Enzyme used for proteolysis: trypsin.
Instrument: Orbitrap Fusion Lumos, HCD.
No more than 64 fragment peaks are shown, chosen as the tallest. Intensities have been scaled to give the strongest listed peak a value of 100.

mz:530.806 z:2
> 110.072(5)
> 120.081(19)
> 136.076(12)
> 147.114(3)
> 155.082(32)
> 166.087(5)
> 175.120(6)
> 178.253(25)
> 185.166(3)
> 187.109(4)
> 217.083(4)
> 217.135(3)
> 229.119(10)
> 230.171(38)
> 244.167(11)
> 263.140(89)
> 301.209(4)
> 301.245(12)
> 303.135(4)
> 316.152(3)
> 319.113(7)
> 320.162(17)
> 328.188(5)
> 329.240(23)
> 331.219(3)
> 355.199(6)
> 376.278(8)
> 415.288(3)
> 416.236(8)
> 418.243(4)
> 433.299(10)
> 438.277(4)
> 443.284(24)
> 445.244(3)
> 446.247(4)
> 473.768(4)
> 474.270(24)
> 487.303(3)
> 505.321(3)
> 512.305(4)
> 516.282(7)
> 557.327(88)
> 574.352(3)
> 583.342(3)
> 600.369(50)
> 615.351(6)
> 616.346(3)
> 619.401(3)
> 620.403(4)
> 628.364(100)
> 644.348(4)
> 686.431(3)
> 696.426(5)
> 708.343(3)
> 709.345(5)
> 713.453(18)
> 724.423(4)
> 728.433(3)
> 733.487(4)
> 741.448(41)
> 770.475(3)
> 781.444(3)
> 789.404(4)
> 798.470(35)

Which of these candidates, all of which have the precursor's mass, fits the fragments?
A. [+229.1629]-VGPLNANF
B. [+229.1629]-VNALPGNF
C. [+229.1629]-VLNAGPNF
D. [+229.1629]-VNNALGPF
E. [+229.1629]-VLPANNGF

Option D, [+229.1629]-VNNALGPF. b and y ions matched: 2 for A, 3 for B, 2 for C, 9 for D and 2 for E.

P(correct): 0.99
Explained peaks: imm(F) = 120.08; int GP = 155.08; y1 = 166.09; intact tag = 230.17; y2 = 263.14; a1 = 301.25; y3 = 320.16; b1 = 329.24; a2 = 415.29; b2 = 443.28; b3 = 557.33; a4 = 600.37; b4 = 628.36; a5 = 713.45; b5-NH3 = 724.42; b5 = 741.45; a6 = 770.48; b6-NH3 = 781.44; b6 = 798.47